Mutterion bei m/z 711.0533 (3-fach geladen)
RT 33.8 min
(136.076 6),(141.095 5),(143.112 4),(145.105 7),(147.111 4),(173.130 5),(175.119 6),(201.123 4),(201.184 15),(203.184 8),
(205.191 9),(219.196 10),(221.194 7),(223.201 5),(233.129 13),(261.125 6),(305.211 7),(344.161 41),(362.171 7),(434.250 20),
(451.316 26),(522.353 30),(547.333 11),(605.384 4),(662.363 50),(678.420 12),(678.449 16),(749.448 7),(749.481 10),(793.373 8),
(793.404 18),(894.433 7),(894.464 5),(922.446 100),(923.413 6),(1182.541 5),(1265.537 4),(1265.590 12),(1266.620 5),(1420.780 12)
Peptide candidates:
  (itraq8)-ELDMEPYTVAGVAK(itraq8) [firm, 99%]
Mods: an iTRAQ 8-plex tag on the N-terminus and an iTRAQ 8-plex tag on K14
Calculated mass: 2130.1492 Da
Precursor error: -5.2 ppm
Matched intensity: 71%
Backbone bonds with an ion: 9 of 13
Source protein: ubiquitinyl hydrolase 1 (USP9X, A0ABI7VT63)
Residues: 1826-1839
Protein's organism: Felis catus
Neutral mass: 2130.138 Da
Peak annotations: 136.076 (immonium Y), 173.130 (internal TV-CO), 201.123 (internal TV), 233.129 (internal PY-CO), 261.125 (internal PY), 305.211 (whole tag), 344.161 (internal PYT-H2O), 362.171 (internal PYT), 434.250 (b1), 451.316 (y1), 522.353 (y2), 547.333 (b2), 662.363 (b3), 678.449 (y4), 749.481 (y5), 793.404 (b4), 922.446 (b5), 1265.590 (b8-H2O)

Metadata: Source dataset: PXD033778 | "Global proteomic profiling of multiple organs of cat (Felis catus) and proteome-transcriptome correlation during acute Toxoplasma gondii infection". The sample is from Felis catus. The sample was digested using trypsin. Data were collected on TripleTOF 5600.